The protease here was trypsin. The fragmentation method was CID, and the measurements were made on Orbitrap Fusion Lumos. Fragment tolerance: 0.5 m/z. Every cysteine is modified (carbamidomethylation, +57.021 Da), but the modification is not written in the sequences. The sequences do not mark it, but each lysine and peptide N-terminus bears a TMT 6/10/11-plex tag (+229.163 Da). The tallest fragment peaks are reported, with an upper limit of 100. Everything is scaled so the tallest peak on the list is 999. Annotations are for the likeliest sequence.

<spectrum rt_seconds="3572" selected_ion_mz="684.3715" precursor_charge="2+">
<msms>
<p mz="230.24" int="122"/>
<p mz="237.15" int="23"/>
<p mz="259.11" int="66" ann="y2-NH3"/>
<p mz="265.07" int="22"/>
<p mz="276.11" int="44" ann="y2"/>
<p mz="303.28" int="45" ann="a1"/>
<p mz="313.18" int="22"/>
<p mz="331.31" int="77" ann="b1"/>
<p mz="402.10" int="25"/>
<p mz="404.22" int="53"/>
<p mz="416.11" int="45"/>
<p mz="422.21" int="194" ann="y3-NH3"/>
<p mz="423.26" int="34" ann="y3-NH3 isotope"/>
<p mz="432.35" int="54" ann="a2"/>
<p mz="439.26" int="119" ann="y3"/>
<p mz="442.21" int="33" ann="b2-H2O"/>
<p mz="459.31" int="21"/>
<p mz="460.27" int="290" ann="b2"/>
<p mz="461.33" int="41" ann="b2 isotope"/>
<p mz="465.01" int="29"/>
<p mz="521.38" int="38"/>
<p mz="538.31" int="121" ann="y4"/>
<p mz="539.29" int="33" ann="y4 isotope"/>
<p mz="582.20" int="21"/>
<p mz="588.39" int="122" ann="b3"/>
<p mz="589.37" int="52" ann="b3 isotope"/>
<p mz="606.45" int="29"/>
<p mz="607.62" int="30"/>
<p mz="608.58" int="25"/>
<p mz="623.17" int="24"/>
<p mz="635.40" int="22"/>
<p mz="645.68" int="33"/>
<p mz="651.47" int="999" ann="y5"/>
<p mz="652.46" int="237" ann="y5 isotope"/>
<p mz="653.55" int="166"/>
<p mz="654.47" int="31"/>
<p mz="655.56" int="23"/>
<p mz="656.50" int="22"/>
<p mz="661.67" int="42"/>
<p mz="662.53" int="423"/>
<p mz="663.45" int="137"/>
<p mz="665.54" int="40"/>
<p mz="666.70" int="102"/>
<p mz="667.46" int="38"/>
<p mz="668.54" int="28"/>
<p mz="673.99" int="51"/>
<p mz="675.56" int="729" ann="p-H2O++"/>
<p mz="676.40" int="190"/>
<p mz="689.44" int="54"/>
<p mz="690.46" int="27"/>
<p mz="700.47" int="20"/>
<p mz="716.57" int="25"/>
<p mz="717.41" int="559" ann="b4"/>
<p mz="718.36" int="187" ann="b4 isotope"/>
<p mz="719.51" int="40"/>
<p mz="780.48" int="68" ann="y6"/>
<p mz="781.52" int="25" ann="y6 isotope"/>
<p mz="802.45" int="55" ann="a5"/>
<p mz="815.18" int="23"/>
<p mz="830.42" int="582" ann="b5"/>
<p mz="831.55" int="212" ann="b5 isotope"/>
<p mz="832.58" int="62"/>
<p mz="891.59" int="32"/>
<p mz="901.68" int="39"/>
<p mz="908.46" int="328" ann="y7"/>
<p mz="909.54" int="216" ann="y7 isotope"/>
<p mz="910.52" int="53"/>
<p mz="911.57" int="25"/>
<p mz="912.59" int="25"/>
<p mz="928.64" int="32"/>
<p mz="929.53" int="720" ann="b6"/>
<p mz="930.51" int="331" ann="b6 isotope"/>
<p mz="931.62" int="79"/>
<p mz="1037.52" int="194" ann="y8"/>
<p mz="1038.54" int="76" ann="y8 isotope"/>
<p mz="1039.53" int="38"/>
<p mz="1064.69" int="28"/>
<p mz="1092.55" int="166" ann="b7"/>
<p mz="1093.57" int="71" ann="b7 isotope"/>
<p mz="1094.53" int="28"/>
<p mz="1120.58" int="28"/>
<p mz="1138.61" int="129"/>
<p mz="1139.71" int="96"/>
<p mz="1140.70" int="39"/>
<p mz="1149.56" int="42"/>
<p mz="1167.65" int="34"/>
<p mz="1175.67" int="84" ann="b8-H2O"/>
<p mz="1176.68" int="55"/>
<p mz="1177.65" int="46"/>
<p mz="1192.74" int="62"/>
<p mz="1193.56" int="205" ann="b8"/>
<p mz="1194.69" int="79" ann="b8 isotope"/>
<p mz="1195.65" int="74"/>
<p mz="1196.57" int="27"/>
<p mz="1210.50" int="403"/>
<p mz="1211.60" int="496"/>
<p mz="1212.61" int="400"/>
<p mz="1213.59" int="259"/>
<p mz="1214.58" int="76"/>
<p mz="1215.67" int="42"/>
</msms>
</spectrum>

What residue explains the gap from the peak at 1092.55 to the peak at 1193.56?
The gap amounts to 101.01; the matching residue is threonine (T) at residue mass 101.05.

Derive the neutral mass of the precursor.
1366.728 Da, where the mass equals 2 times (m/z − 1.00728).

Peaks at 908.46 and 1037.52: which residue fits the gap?
Observed difference: 129.06. Matching residue: glutamate (E). Residue mass: 129.04.

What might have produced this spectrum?
TEQEIVYTR
Probability: 99%
Not ruled out: -

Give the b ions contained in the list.
b1, b2, b3, b4, b5, b6, b7 and b8.

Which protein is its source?
cysteine desulfurase (Synpcc7942_1738, Q31MF1), residues 89 to 97.